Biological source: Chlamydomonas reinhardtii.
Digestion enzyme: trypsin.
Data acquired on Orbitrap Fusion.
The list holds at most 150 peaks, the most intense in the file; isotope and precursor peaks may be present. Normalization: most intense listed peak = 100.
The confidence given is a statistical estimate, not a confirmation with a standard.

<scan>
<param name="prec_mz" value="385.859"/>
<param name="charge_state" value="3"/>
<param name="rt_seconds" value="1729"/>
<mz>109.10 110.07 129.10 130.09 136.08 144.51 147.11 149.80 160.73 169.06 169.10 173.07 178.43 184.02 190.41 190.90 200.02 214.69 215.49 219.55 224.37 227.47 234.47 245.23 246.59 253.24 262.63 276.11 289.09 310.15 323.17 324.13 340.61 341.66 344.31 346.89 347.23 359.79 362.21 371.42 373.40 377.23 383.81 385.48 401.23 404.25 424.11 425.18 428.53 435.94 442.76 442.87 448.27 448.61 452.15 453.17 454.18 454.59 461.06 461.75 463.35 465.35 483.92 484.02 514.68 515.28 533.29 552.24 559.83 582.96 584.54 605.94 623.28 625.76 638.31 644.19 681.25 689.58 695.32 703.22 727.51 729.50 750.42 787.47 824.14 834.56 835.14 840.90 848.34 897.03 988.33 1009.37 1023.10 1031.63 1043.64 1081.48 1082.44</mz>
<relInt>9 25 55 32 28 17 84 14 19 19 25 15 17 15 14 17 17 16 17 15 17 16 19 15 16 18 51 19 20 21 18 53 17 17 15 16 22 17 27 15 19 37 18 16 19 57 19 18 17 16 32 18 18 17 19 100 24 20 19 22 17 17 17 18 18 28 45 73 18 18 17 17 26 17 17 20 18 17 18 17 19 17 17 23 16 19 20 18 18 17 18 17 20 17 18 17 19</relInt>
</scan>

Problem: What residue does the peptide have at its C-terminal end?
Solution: Lysine (K).

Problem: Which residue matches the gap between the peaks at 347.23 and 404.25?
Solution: The difference is 57.02, which corresponds to glycine (G), residue mass 57.02.

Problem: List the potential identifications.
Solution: DAHEVAEGSIK
How sure: 99%

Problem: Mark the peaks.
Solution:
147.11 y1
347.23 y3
404.25 y4
533.29 y5
324.13 b3
453.17 b4
552.24 b5
623.28 b6
129.10 y1-H2O
130.09 y1-NH3
515.28 y5-H2O
169.06 b2-H2O
425.18 a4
110.07 Imm-H
454.18 b4 isotope

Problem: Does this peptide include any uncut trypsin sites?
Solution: No missed cleavages.

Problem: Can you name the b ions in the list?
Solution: b3, b4, b5 and b6.

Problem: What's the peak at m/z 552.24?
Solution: At m/z 552.24: b5, corresponding to the first 5 residues (DAHEV), charge 1+.